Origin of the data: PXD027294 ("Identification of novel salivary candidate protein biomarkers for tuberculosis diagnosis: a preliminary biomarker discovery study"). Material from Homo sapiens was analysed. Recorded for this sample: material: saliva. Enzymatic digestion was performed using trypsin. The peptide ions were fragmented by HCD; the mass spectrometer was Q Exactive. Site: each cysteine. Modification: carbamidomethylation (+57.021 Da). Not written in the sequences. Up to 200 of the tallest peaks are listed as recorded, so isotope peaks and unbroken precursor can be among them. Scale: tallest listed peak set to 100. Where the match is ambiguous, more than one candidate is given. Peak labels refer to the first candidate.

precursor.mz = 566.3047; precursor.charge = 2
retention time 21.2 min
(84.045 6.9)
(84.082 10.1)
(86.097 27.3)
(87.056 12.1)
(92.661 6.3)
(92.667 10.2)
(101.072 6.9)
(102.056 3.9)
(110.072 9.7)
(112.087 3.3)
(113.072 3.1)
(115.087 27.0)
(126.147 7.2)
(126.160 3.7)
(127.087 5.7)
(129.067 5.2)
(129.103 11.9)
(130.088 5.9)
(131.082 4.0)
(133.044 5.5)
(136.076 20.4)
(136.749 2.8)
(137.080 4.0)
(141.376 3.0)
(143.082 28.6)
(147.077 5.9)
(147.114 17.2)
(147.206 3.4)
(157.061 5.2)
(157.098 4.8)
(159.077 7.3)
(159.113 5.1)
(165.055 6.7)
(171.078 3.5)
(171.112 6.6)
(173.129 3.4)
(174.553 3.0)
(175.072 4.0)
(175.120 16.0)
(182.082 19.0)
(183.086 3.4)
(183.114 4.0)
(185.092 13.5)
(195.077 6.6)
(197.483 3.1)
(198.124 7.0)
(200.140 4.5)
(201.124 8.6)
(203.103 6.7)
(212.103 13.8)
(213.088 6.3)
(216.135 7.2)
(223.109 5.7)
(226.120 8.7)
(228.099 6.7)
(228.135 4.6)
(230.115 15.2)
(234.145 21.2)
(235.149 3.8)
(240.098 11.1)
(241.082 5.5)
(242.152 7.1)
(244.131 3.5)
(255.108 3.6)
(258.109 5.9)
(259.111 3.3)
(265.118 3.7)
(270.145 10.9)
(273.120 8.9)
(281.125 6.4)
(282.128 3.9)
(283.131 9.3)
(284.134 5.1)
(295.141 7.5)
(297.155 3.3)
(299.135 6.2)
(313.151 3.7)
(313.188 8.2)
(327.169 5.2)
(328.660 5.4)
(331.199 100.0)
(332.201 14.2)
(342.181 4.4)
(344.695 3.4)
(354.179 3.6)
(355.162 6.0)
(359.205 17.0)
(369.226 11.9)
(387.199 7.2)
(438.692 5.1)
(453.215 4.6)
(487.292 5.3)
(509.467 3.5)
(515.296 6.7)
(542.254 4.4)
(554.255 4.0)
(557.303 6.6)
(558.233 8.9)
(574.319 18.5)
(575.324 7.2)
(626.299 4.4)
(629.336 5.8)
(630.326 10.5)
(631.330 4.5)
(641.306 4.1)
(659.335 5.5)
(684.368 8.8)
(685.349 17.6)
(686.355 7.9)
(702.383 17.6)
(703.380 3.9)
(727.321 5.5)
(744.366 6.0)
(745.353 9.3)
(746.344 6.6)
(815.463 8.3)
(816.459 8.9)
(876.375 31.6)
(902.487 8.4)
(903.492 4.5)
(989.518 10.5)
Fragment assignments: 147.114 y1 +K; 234.145 y2 +S; 331.199 y3 +P; 487.292 y5 +GV; 574.319 y6 +S; 702.383 y7 +Q; 815.463 y8 +L; 902.487 y9 +S; 989.518 y10 +S; 143.082 b2 +AA; 230.115 b3 +S; 129.103 y1-H2O; 130.088 y1-NH3; 216.135 y2-H2O; 313.188 y3-H2O; 684.368 y7-H2O; 685.349 y7-NH3; 212.103 b3-H2O; 299.135 b4-H2O; 115.087 a2; 557.303 prec-H2O(2+); 226.120 int(SGV-H2O); 244.131 int(SGV); 255.108 int(QSG-H2O); 273.120 int(QSG); 84.045 immonium Q-NH3; 84.082 immonium K-NH3; 86.097 immonium L/I; 101.072 immonium Q; 235.149 y2+i; 332.201 y3+i; 575.324 y6+i; 686.355 y7-NH3+i; 703.380 y7+i; 903.492 y9+i
First choice: AASSLQSGVPSK
Est. probability: 99%
PTMs: none
Elemental formula: C47H82N14O18
Theoretical neutral mass: 1130.5932 Da
Share of listed intensity explained: 46%
Cleavages seen: 9 of 11
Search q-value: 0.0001
Source protein: Immunoglobulin kappa variable 1-16 (IGKV1-16, P04430)
Species: Homo sapiens